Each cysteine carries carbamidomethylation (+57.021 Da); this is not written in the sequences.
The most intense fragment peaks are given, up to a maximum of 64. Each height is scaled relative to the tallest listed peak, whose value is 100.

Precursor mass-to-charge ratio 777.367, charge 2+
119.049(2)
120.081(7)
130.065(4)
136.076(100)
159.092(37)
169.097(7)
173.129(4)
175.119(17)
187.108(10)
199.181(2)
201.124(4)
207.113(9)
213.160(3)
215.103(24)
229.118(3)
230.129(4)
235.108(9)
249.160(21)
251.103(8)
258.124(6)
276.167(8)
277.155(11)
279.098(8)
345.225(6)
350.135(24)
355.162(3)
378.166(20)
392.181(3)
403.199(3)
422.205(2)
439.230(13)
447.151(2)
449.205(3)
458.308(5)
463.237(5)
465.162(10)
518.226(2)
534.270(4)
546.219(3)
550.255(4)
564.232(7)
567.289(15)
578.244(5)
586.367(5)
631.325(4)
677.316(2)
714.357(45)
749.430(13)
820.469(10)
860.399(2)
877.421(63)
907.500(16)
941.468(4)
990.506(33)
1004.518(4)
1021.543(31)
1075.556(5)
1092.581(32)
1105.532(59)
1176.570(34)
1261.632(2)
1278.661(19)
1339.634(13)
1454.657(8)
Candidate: VDYADLYFQYTR, 0.99
Modified residues: none
Elemental formula: C73H100N16O22
Calculated mass: 1552.7198 Da
Matched intensity: 67%
Backbone bonds with an ion: 11 of 11
Source protein: Metalloprotease TldD (tldD, Q0KCK6)
Species: Cupriavidus necator
Precursor neutral mass: 1552.719 Da
Order not fixed by the main ion series: none
Peak labels: y1 +R at 175.119 | y2 +T at 276.167 | y3 +Y at 439.230 | y4 +Q at 567.289 | y5 +F at 714.357 | y6 +Y at 877.421 | y7 +L at 990.506 | y8 +D at 1105.532 | y9 +A at 1176.570 | y10 +Y at 1339.634 | y11 +D at 1454.657 | b2 +VD at 215.103 | b3 +Y at 378.166 | b4 +A at 449.205 | b5 +D at 564.232 | b6 +L at 677.316 | y3-NH3 at 422.205 | y6-NH3 at 860.399 | b5-H2O at 546.219 | a2 at 187.108 | int(DL-CO) at 201.124 | int(YA-CO) at 207.113 | int(DL) at 229.118 | int(YA) at 235.108 | int(DY-CO) at 251.103 | int(DY) at 279.098 | int(DYA) at 350.135 | int(DLY) at 392.181 | int(DYAD) at 465.162 | immonium F at 120.081 | immonium Y at 136.076
Probably co-isolated: YLWANSAYQLGLR, charge 2, m/z 777.91; its peaks: b2 at 277.155 | y3 at 345.225 | y4 at 458.308 | b3 at 463.237 | b4 at 534.270 | y5 at 586.367 | y6 at 749.430 | y7 at 820.469 | y8 at 907.500 | y9 at 1021.543 | y10 at 1092.581 | y11 at 1278.661

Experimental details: The material is from Cupriavidus necator H16. Sample conditions: strain: H16 (DSM 428); genome: GCA_000009285.2; material: whole cells; setting: chemostat steady state; medium: minimal medium, ammonium limitation (fructose carbon source); dilution rate: 0.25 per hour. Digestion of the proteins employed trypsin. The peptide ions were fragmented by HCD; the mass spectrometer was Q Exactive HF.